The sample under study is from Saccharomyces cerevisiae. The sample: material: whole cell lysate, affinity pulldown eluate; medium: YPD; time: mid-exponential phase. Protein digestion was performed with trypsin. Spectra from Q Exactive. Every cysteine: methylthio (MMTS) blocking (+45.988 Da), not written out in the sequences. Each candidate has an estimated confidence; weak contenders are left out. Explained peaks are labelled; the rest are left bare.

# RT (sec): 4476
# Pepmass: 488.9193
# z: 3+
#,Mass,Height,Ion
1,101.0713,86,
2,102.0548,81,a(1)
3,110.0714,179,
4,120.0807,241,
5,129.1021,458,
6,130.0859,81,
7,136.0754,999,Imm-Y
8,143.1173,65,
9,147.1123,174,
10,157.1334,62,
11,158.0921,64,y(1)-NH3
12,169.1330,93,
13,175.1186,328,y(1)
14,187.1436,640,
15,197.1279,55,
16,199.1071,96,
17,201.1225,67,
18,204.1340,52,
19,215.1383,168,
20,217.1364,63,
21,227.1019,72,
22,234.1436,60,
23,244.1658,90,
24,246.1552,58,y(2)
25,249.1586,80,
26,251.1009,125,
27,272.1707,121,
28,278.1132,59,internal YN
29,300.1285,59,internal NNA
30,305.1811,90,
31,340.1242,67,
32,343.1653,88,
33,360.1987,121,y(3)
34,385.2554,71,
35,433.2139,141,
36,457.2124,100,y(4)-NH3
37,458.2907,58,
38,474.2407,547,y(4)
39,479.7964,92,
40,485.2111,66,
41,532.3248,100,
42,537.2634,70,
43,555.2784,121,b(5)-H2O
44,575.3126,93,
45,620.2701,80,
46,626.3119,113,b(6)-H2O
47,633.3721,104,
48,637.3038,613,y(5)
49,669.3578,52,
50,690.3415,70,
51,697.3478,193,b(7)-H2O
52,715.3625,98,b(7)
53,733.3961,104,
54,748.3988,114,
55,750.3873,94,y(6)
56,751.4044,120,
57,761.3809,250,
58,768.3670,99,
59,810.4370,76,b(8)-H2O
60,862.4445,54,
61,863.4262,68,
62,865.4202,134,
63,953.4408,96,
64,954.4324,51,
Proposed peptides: {"ESDKLAALYNNAR": 0.99}
Modified residues: none
Formula: C62H101N19O22
Theoretical neutral mass: 1463.7369 Da
Mass error: -0.5 ppm
Explained intensity: 41%
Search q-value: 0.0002
Protein match: GPI ethanolamine phosphate transferase 1 (MCD4, P36051)
Location: 361-373
Protein's organism: Saccharomyces cerevisiae
Precursor neutral mass: 1463.736 Da